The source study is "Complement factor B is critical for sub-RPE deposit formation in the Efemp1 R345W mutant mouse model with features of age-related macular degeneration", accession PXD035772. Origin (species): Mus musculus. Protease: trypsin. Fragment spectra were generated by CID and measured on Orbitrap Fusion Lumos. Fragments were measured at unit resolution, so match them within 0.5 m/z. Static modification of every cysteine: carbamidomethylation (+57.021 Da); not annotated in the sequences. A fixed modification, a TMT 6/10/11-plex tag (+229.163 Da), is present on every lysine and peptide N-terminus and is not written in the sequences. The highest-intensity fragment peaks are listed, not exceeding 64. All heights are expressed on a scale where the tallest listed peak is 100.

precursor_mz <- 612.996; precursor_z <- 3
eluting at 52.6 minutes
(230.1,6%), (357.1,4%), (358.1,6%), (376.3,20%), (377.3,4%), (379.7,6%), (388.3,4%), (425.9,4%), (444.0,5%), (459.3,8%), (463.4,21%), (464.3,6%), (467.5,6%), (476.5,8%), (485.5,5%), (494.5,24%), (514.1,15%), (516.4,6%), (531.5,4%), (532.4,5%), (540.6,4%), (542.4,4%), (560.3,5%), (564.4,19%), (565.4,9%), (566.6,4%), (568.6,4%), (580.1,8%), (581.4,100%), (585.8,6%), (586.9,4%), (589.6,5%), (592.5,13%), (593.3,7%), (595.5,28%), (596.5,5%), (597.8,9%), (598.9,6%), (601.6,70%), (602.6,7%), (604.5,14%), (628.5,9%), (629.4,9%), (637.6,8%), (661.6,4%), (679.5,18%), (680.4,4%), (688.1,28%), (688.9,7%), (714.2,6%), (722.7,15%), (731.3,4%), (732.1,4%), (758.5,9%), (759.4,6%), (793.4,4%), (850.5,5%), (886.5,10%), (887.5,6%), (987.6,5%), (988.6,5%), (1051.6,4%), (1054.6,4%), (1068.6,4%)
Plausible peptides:
1) ASQLEQTGNDTSK	0.99
Modified residues: only the fixed ones
Explained intensity: 37%
From protein: Nesprin-1 (Syne1, Q6ZWR6)
Protein positions: 5164-5176
Species: Mus musculus
Neutral mass: 1835.966 Da
Peak identities: y(1) = 376.3, y(2) = 463.4, y(3) = 564.4, y(4) = 679.5, y(5) = 793.4, y(6) = 850.5, y(6)++ = 425.9, y(7)++ = 476.5, b(2) = 388.3, b(3) = 516.4, b(4) = 629.4, b(5) = 758.5, b(6) = 886.5, b(7) = 987.6, b(7)++ = 494.5, b(11)++ = 688.1, b(8)-H2O++ = 514.1, b(10)-H2O++ = 628.5, y(1) isotope = 377.3, y(2) isotope = 464.3, y(3) isotope = 565.4, y(4) isotope = 680.4, b(6) isotope = 887.5